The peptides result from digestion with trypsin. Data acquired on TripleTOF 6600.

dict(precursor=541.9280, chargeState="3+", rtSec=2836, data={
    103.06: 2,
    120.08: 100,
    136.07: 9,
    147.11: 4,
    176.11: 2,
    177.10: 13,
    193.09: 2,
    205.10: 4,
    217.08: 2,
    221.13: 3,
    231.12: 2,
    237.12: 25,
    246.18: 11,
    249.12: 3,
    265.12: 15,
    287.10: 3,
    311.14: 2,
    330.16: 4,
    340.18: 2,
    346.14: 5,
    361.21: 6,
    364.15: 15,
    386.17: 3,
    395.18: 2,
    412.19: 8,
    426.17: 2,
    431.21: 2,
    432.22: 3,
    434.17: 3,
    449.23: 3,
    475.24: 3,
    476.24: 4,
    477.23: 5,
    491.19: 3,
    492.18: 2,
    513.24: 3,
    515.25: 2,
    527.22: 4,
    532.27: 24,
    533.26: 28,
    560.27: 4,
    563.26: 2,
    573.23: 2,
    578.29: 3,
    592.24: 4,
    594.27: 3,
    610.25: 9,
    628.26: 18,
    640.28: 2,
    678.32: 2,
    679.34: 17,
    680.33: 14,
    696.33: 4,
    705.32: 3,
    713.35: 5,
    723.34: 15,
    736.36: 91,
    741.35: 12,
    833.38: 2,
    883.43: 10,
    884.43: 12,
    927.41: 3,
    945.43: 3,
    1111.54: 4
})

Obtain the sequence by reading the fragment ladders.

The precursor is at m/z 541.9280, its charge is 3+, and its neutral mass is 1622.762 Da.

Reading from the C-terminal end, the y series starts at water plus a proton (19.018):
y1 147.11: +128.09 = K
y2 246.18: +99.07 = V
y3 361.21: +115.03 = D
y5 532.27: +171.06 = a gap (could be G + N, in either order)
y6 679.34: +147.07 = F
y7 736.36: +57.02 = G
y8 883.43: +147.07 = F
y10 1111.54: +228.11 = a gap (could be D + L/I, or E + V, or M + P, in either order)
The last y ion falls 512.23 short of MH+, which corresponds to unidentified residues

The b-ion series, read from the N-terminus, with a start of 1.007 (one proton):
b2 265.12: +264.11 = a gap (could be T + Y, in either order)
b3 412.19: +147.07 = F
b4 513.24: +101.05 = T
b5 628.26: +115.02 = D
b6 741.35: +113.09 = L/I
b8 945.43: +204.08 = a gap (could be F + G, in either order)

These singly charged ions give only part of the sequence: (264.11 Da)FTDLFGF(171.06 Da)DVK. L = Leu or Ile.

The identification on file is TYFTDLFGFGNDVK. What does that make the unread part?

264.11: TY, 264.111 by calculation
171.06: GN, 171.064 by calculation
Whole peptide: calculated 1622.762 Da, measured 1622.762.

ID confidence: almost certain, 99%
Explained peaks: y1 at 147.11, y2 at 246.18, y3 at 361.21, y5 at 532.27, y6 at 679.34, y6++ at 340.18, y7 at 736.36, y8 at 883.43, y10 at 1111.54, y12++ at 680.33, b2 at 265.12, b3 at 412.19, b4 at 513.24, b5 at 628.26, b6 at 741.35, b8 at 945.43, y5-NH3 at 515.25, b5-H2O at 610.25, b6-H2O at 723.34, b8-H2O at 927.41, a2 at 237.12, a6 at 713.35, internal FG-CO at 177.10, internal FG at 205.10, internal FT-CO at 221.13, internal FT-H2O at 231.12, internal FT at 249.12, internal GND at 287.10, internal YF at 311.14, internal TDL at 330.16, internal FTD-H2O at 346.14, internal FTD at 364.15, internal GNDV at 386.17, internal FGND at 434.17, internal FTDL at 477.23, internal YFTD at 527.22, immonium F at 120.08, immonium Y at 136.07